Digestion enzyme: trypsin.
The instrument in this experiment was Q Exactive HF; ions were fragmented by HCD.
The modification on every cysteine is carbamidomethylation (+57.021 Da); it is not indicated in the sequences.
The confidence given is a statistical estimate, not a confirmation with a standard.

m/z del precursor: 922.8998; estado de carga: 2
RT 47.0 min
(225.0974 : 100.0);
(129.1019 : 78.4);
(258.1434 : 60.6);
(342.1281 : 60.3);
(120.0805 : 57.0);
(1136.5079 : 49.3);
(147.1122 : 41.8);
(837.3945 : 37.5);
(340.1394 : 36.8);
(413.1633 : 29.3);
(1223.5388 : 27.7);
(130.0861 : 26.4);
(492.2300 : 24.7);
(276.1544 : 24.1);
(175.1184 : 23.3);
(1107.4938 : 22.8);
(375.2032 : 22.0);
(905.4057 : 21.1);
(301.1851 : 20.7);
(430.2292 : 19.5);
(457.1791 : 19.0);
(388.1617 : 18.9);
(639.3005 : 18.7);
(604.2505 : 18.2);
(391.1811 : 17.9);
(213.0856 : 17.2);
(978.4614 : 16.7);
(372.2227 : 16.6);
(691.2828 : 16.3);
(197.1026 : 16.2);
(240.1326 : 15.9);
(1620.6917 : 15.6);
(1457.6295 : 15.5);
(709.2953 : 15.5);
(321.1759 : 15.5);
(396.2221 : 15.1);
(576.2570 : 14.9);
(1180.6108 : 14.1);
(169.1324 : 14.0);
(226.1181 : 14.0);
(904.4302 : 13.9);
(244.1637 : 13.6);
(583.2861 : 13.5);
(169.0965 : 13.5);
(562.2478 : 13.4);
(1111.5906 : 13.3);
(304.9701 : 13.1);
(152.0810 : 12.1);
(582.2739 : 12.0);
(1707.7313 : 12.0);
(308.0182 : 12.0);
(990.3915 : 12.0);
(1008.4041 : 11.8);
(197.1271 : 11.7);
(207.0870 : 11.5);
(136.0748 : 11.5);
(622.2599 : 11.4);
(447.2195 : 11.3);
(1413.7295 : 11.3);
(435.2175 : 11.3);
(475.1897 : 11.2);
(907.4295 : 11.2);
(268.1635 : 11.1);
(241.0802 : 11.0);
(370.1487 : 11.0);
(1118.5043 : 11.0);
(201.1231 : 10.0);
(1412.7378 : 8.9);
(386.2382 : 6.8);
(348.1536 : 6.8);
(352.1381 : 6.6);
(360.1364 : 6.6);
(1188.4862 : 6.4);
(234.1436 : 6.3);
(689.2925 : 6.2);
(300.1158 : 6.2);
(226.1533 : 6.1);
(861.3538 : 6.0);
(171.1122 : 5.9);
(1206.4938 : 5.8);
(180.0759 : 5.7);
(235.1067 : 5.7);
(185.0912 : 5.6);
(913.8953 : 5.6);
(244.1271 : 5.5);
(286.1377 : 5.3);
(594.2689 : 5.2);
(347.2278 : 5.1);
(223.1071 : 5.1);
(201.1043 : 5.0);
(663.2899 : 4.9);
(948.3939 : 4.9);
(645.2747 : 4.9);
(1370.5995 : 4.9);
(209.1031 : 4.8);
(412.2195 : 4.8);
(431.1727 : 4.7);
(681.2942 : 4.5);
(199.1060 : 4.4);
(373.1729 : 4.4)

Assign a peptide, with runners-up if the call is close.
HSYSFSPDSPTFTDEK (confidence 0.99)

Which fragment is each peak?
imm(F) (120.0805), y1-H2O (129.1019), y1-NH3 (130.0861), imm(Y) (136.0748), y1 (147.1122), int(PT-CO) (171.1122), int(SP) (185.0912), a2 (197.1026), int(PT) (199.1060), b2-H2O (207.0870), int(PD) (213.0856), b2 (225.0974), int(SF) (235.1067), y2-H2O (258.1434), y2 (276.1544), int(SPT) (286.1377), int(SPD) (300.1158), b3-H2O (370.1487), y3-H2O (373.1729), b3 (388.1617), y3 (391.1811), int(PTFT) (447.2195), b4-H2O (457.1791), b4 (475.1897), y4 (492.2300), int(PTFTD) (562.2478), a5 (594.2689), b5-H2O (604.2505), b5 (622.2599), y5 (639.3005), a6 (681.2942), b6-H2O (691.2828), b6 (709.2953), y7 (837.3945), precursor-H2O²⁺ (913.8953), b9-H2O (990.3915), b9 (1008.4041), y10-H2O (1118.5043), y10 (1136.5079), b11-H2O (1188.4862), b11 (1206.4938), y11 (1223.5388), y12 (1370.5995), y13 (1457.6295), y14 (1620.6917), y15 (1707.7313)

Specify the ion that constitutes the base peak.
m/z 225.0974 is identified as b2, representing the first 2 residues (HS), charge 1+.